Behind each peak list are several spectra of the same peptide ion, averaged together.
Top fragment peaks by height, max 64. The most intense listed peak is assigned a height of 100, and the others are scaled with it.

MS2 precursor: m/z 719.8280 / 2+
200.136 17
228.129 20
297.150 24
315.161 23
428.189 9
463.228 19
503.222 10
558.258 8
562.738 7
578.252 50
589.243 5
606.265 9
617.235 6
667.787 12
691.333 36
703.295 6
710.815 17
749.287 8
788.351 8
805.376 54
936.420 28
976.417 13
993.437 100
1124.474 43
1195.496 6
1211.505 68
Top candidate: NLSMGMNLN(deam)NMAK (95%) or NLSMGMNLNN(deam)MAK (5%)
The fragments leave the site open.
Modified residues: deamidation on N9
Formula: C57H99N17O20S3
Monoisotopic mass: 1437.6414 Da
Matched intensity: 91%
From protein: Proliferating cell nuclear antigen (PCNA, Q43266)
Residues: 65-77
Organism: Zea mays
Order taken from the database: N1-L2, N10-K13
Peaks accounted for (best match):
200.14  a2
228.13  b2
297.15  b3-H2O
315.16  b3
428.19  b4-H2O
463.23  y4
503.22  b5
562.74  y10++
578.25  y5
617.24  b6-NH3
691.33  y6
710.82  prec-H2O++
788.35  y7-NH3
805.38  y7
936.42  y8
976.42  b9
993.44  y9
1124.47  y10
1211.51  y11

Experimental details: The sample under study is from Zea mays. These are CID spectra.